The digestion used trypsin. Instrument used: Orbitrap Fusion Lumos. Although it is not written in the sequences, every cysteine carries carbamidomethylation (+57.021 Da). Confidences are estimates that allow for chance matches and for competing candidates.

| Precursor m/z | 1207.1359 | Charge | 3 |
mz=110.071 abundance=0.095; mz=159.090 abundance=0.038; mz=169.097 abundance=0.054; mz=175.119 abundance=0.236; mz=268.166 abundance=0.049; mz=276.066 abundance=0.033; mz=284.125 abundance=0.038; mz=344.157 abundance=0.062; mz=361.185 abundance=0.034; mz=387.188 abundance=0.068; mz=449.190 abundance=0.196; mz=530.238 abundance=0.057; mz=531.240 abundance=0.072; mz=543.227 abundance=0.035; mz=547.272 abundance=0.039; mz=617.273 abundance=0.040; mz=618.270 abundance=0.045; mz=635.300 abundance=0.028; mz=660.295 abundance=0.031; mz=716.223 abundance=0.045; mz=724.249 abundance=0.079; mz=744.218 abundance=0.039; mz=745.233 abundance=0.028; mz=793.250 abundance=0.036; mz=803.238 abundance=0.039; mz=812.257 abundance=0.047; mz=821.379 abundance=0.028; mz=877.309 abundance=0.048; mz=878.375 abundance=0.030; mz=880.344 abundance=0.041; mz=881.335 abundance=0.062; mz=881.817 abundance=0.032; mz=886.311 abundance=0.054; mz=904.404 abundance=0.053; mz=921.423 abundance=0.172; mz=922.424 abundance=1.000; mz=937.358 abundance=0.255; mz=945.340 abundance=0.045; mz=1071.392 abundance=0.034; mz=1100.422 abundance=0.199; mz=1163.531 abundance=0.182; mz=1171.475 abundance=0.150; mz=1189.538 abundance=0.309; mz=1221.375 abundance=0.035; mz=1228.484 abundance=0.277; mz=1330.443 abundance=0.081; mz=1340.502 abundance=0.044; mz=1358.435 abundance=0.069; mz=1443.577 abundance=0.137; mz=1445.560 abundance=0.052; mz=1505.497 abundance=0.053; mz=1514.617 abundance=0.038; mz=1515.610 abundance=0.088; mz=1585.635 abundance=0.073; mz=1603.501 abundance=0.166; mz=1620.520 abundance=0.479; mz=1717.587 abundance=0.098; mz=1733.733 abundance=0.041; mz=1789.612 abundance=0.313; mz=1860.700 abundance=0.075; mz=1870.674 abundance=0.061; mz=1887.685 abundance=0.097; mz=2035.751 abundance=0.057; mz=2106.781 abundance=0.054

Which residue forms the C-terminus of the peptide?
Arginine, written R.

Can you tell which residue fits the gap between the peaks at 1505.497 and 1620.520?
A residue mass of 115.027, that of aspartate (D), matches the observed gap of 115.023.

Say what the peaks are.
{"110.071": "imm(H)", "169.097": "internal-PA", "175.119": "y1", "268.166": "internal-PAV", "276.066": "b2", "284.125": "internal-DPA", "344.157": "internal-ASQG", "449.190": "y3", "716.223": "a6", "724.249": "y5", "744.218": "b6", "880.344": "y7", "886.311": "b15-NH3++", "937.358": "y8", "1100.422": "y9", "1171.475": "y10", "1221.375": "b10", "1228.484": "y11", "1330.443": "a11", "1358.435": "b11", "1443.577": "y13", "1505.497": "b12", "1514.617": "y14", "1585.635": "y15", "1603.501": "b13-NH3", "1620.520": "b13", "1717.587": "b14", "1870.674": "b16-NH3", "1887.685": "b16"}

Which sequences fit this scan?
CDCNGHSETCHFDPAVFAASQGAYGGVCDNCR
Confidence: confident
Close rivals: none

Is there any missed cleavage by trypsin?
Zero missed sites.